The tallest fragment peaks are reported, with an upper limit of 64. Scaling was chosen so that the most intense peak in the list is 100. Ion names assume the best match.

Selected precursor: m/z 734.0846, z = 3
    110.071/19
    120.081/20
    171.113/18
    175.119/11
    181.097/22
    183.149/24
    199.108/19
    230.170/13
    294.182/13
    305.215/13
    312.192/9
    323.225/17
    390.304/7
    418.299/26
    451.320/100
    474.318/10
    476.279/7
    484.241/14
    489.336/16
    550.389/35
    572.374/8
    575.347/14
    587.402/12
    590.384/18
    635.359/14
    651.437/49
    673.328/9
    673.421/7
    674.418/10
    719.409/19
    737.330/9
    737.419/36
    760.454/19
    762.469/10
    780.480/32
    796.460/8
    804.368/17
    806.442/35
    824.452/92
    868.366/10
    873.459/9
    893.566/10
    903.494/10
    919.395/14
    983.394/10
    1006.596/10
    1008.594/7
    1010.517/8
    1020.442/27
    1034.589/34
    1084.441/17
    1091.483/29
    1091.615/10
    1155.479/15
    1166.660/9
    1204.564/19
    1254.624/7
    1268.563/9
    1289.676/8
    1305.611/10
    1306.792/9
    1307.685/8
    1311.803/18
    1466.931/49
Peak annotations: 451.32 [y1], 550.39 [y2], 651.44 [y3], 780.48 [y4], 893.57 [y5], 1008.59 [y6], 1166.66 [y8], 418.30 [b1], 489.34 [b2], 590.38 [b3], 737.42 [b4], 824.45 [b5], 1034.59 [b7], 1091.62 [b8], 1307.69 [b10], 762.47 [y4-18], 572.37 [b3-18], 673.42 [b4-64], 719.41 [b4-18], 760.45 [b5-64], 806.44 [b5-18], 903.49 [b6-18], 1289.68 [b10-18], 390.30 [a1], 796.46 [a5], 1006.60 [a7], 171.11 [IG internal], 484.24 [PIGTD internal], 305.22 [cleaved tag]
Top hit: [+304.2071]-LATM[+15.9949]SPIGTDLETVK[+304.2071]
Confidence: 0.99
Chemical formula: C84[13C]14H168N18[15N]4O31S
Intensity explained: 56%
Backbone bonds with an ion: 13 of 14

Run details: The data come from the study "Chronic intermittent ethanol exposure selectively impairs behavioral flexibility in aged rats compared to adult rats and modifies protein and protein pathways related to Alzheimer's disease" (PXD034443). In terms of species, the sample is from Rattus norvegicus. Experimental condition: material: hippocampus; time: young adult (8 weeks old at start); tmt mix: ethanol gavage and water gavage rats; fraction: 4. Proteins were digested with trypsin. For these measurements the instrument was Q Exactive HF.